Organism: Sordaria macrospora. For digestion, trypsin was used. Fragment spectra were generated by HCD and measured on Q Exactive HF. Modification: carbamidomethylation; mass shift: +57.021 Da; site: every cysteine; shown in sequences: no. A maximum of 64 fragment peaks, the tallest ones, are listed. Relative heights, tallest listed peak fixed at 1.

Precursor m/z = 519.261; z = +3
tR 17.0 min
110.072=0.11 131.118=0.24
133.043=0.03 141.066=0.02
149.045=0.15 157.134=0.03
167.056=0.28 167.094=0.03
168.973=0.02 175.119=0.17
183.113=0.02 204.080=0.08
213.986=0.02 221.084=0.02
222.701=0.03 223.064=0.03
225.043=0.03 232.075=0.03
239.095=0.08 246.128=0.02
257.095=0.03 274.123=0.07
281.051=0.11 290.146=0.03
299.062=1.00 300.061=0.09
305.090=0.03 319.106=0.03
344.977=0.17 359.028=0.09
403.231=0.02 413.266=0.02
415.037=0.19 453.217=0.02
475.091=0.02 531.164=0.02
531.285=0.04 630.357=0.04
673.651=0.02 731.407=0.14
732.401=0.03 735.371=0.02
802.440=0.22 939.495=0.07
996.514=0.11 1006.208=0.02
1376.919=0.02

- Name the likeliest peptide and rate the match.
  LCASQGHATVQIDR (confidence 99%)

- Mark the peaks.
  802.440: y7, 175.119: y1, 731.407: y6, 110.072: immonium H, 996.514: y9, 939.495: y8, 274.123: b2, 531.285: y4, 630.357: y5, 290.146: y2, 319.106: internal CAS, 133.043: immonium C(cam), 403.231: y3, 246.128: a2